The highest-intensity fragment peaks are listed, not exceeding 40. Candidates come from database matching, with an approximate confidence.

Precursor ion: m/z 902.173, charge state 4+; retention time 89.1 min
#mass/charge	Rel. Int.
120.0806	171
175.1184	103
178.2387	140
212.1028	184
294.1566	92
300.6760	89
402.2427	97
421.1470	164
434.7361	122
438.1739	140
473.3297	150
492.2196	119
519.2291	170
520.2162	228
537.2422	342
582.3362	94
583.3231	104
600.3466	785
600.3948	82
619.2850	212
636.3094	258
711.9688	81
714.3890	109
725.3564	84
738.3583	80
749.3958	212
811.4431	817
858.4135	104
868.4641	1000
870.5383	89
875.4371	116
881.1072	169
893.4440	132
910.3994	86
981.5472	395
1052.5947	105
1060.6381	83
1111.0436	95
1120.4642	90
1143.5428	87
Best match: QDHGVVISGPSEDPDM[+15.9949]AGGHGPYSFALGPNPTVQR
How sure: medium
Also possible: none in contention
Explained peaks:
mz,ion
175.1184,y1 +R
402.2427,y3 +VQ
600.3466,y5 +PT
300.6760,y5^2+
714.3890,y6 +N
811.4431,y7 +P
868.4641,y8 +G
434.7361,y8^2+
981.5472,y9 +L
1052.5947,y10 +A
438.1739,b4
537.2422,b5 +V
636.3094,b6 +V
749.3958,b7 +I
893.4440,b9 +SG
582.3362,y5-H2O
583.3231,y5-NH3
421.1470,b4-NH3
519.2291,b5-H2O
520.2162,b5-NH3
619.2850,b6-NH3
875.4371,b9-H2O
212.1028,internal PN
294.1566,internal HGV
120.0806,immonium F

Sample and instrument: Origin (species): Felis catus. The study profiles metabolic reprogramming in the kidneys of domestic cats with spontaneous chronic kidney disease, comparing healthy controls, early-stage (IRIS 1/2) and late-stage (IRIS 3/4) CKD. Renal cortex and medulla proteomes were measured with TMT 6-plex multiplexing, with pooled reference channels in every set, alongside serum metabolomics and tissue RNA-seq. Sample details: material: kidney medulla. Peptides were generated by digestion with trypsin. Mass spectrometer used: Orbitrap Fusion Lumos.